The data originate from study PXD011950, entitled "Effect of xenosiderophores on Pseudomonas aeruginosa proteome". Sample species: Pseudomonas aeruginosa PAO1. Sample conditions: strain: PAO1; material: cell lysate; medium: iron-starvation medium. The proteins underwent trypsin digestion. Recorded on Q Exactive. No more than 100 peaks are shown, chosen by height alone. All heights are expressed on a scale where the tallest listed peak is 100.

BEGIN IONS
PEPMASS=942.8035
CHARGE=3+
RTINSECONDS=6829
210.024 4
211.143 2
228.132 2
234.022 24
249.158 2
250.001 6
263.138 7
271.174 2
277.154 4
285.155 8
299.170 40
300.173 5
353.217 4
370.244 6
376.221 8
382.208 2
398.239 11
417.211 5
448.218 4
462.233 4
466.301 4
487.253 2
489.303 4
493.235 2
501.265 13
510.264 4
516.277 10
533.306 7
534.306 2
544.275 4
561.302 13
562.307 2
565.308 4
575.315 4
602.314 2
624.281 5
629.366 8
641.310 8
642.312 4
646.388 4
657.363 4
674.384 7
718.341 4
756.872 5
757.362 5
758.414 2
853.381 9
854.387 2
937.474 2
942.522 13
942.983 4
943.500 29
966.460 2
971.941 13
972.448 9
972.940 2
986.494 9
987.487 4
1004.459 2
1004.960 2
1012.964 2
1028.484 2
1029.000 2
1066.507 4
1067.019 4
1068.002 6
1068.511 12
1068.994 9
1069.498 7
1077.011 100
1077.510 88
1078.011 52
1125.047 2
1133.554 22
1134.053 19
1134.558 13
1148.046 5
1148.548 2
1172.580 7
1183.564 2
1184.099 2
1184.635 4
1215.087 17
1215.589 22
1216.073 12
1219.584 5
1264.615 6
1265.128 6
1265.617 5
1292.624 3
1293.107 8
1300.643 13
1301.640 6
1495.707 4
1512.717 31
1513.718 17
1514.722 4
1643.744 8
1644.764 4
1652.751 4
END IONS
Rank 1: LGQVYLPLGNQMPDQWGGNRTPGAEK
Conf.: 0.99
Calculated mass: 2825.3919 Da
Backbone bonds with an ion: 14 of 25
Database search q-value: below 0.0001
From protein: Glucose dehydrogenase (gcd, Q9I1I5)
Location: 431-456
Fragment matches:
211.143	internal LP
228.132	internal QV
249.158	internal YL-CO
263.138	internal VY
271.174	a3
277.154	internal YL
285.155	internal GQV
299.170	b3
300.173	b3 13C
370.244	a4
376.221	internal VYL
382.208	internal PLGN
398.239	b4
448.218	internal GQVY
501.265	y5
510.264	internal PLGNQ
533.306	a5
534.306	a5 13C
544.275	b5-NH3
561.302	b5
562.307	b5 13C
602.314	y6
641.310	internal PLGNQM
642.312	internal PLGNQM 13C
646.388	a6
657.363	b6-NH3
674.384	b6
758.414	y7
971.941	y18^2
972.448	y18^2 13C
986.494	y10
1028.484	y19^2
1068.002	y20-H2O^2
1068.511	y20-H2O^2 13C
1077.011	y20^2
1077.510	y20^2 13C
1078.011	y20^2 13C2
1125.047	y21-NH3^2
1133.554	y21^2
1134.053	y21^2 13C
1134.558	y21^2 13C2
1172.580	y11
1215.087	y22^2
1215.589	y22^2 13C
1264.615	y23^2
1265.128	y23^2 13C
1300.643	y12
1301.640	y12 13C
1512.717	y14
1513.718	y14 13C
1514.722	y14 13C2
1643.744	y15